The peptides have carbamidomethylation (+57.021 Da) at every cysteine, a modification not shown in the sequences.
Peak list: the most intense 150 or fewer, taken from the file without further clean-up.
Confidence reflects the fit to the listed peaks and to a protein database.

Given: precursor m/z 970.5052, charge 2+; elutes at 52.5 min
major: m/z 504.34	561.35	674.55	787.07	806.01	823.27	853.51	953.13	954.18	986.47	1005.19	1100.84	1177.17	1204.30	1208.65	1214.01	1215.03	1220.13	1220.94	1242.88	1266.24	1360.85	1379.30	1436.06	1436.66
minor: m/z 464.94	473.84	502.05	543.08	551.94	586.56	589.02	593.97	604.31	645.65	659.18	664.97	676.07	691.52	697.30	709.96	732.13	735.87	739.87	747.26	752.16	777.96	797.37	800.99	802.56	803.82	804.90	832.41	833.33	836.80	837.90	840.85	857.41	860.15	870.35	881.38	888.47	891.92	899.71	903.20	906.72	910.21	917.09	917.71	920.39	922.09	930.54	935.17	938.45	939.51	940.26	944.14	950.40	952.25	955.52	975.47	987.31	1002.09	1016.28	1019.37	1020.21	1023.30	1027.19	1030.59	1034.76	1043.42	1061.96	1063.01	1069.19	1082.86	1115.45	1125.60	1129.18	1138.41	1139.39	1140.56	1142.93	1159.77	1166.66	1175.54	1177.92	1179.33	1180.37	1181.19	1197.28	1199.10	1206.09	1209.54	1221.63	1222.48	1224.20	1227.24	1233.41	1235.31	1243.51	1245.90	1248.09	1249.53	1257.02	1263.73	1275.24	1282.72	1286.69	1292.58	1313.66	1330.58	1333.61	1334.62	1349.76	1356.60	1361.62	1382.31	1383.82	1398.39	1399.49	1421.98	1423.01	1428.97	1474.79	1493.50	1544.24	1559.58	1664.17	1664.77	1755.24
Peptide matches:
* YGLIAFASSLDQIGPMTR [0.99]
Formula: C87H138N22O26S
Error: +4.4 ppm
Share of listed intensity explained: 13%
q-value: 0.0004
Observed mass: 1938.996 Da
Peak assignments: 504.34 y4, 561.35 y5, 917.09 y8, 1204.30 y11, 1493.50 y14, 803.82 y15^2, 823.27 b8, 910.21 b9, 1023.30 b10, 1138.41 b11, 1436.66 b14, 1664.77 b16, 1249.53 b12-NH3

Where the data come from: In terms of species, the sample is from Trichococcus patagoniensis. Experimental condition: strain: DSM 18806T; material: cells; treatment: growth at 30 °C; extract: French press lysate, in-gel tryptic digest; fraction: gel slice b. Proteins were digested with trypsin. Fragmentation by CID; spectra measured on LTQ Orbitrap. Fragments were measured at unit resolution, so match them within 0.5 m/z.